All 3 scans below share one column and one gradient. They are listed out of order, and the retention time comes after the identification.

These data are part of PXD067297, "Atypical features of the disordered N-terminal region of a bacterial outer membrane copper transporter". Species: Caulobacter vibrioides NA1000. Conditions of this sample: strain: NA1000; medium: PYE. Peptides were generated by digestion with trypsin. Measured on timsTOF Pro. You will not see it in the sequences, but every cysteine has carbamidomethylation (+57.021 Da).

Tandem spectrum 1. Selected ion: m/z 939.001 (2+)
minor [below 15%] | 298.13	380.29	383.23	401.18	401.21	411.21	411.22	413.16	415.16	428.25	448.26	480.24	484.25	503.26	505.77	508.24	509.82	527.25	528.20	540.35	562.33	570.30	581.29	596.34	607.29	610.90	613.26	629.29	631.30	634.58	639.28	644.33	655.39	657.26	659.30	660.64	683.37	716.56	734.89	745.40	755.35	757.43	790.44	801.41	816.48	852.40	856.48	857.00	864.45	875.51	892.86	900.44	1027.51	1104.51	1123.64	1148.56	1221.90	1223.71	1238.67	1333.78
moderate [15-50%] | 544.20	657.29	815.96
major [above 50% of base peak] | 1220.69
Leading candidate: DMPAELPPGLVLAATPER (confidence 90%)
Ions assigned:
401.21: y3
411.22: int. PAEL
415.16: b4
484.25: y4-18
544.20: b5
562.33: y11(2+)
629.29: a6
639.28: b6-18
644.33: y6
657.29: b6
757.43: y7
815.96: y16(2+)
856.48: y8
1123.64: y11
1220.69: y12
1333.78: y13
RT: 51.5 min

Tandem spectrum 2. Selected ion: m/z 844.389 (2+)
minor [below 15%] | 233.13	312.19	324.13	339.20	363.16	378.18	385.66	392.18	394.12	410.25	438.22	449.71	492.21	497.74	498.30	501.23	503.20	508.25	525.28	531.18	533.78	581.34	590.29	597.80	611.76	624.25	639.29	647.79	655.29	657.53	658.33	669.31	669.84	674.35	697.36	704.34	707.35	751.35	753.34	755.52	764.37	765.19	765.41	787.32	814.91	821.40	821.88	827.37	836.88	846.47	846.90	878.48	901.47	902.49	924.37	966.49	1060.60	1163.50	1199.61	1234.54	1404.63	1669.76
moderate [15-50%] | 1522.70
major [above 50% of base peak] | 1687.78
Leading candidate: WPGLAPAAHYDDLDF (confidence 99%)
Ions assigned:
339.20: int. PGLA
394.12: int. YDD
525.28: b5
590.29: b11(2+)
624.25: y5
647.79: b12(2+)
704.34: b13(2+)
751.35: y14(2+)
787.32: y6
901.47: b9
924.37: y7
1163.50: y10
1234.54: y11
1404.63: y13
1522.70: b14
1687.78: precursor
RT: 51.8 min

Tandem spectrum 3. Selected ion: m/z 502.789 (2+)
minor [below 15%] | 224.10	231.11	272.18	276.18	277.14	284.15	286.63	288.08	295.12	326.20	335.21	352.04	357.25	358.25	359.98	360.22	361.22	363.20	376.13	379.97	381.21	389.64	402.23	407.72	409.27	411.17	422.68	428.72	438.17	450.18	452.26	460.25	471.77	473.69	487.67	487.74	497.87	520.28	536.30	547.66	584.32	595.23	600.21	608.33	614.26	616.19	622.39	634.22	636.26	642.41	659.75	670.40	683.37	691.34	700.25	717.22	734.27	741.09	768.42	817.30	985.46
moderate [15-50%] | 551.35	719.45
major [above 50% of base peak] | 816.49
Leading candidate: TSPPAPPPLK (confidence 99%)
Ions assigned:
276.18: y5(2+)
357.25: y3
360.22: y7(2+)
460.25: int. PPAPP
551.35: y5
622.39: y6
719.45: y7
816.49: y8
RT: 23.9 min